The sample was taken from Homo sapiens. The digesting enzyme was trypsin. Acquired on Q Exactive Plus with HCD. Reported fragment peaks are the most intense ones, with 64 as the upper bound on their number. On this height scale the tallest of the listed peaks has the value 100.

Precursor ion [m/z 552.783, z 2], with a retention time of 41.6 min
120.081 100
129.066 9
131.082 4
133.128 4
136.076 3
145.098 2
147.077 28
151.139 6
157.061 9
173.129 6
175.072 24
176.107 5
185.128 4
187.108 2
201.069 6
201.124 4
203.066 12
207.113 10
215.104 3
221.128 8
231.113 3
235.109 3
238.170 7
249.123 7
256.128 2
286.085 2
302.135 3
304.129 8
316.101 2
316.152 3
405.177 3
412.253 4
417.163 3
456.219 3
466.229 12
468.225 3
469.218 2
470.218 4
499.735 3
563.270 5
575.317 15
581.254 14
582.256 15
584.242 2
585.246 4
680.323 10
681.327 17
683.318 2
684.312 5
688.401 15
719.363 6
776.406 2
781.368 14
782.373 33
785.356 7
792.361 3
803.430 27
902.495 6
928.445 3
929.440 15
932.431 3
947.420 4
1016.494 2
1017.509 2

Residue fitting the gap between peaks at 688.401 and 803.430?
Observed 115.029, residue mass 115.027, matched to aspartate (D).

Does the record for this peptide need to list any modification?
Yes. Modification(s): a heavy SILAC label on R9.

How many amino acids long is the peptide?
Number of residues: 9.

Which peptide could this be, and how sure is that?
SDVDLYQVR[+10.0083] 99%

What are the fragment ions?
185.128 y1; 412.253 y3; 575.317 y4; 688.401 y5; 803.430 y6; 902.495 y7; 203.066 b2; 302.135 b3; 417.163 b4; 175.072 a2; 136.076 immonium Y

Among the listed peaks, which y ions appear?
y1, y3, y4, y5, y6 and y7.

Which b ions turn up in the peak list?
b2, b3 and b4.